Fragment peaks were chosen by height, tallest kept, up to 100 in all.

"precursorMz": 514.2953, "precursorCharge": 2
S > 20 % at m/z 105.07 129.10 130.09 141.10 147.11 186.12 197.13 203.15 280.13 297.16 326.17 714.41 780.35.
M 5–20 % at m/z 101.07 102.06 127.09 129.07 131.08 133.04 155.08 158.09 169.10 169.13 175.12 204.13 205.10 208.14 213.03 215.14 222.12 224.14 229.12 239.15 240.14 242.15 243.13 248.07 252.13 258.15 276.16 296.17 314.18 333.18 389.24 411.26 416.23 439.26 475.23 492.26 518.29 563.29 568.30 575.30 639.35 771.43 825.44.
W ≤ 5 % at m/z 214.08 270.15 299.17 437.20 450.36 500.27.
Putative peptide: (cam)-KQPVEIEK
Confidence: 65%
Other candidates: K(cam)QPVEIEK (confidence 25%)
The fragments leave the site open.
Protein's organism: Equus caballus
Observed mass: 1026.576 Da
Peak identities for the first candidate:
| m/z | ion |
|---|---|
| 101.07 | Imm-Q |
| 102.06 | Imm-E |
| 129.10 | y1-H2O |
| 130.09 | y1-NH3 |
| 147.11 | y1 |
| 186.12 | b1 |
| 258.15 | y2-H2O |
| 276.16 | y2 |
| 296.17 | b2-H2O |
| 297.16 | b2-NH3 |
| 314.18 | b2 |
| 326.17 | PVE internal |
| 389.24 | y3 |
| 439.26 | PVEI internal |
| 500.27 | y4-H2O |
| 518.29 | y4 |
| 568.30 | PVEIE internal |
| 639.35 | b5 |
| 714.41 | y6 |
| 825.44 | y7-NH3 |

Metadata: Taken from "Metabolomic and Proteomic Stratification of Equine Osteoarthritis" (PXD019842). Sample species: Equus caballus. Synovial fluid from horses with varying osteoarthritis severity was analysed by label-free proteomics, both native and after ProteoMiner depletion. The study aims to find protein markers that stratify osteoarthritis severity. Synovial fluid treated with hyaluronidase and filtered; native or ProteoMiner-depleted; trypsin (plus Lys-C for depleted) digestion; nanoLC Q Exactive, 60, 90 or 120 min gradients. Conditions of this sample: material: synovial fluid; extract: native (no depletion). Digestion enzyme: trypsin. Instrument: Q Exactive.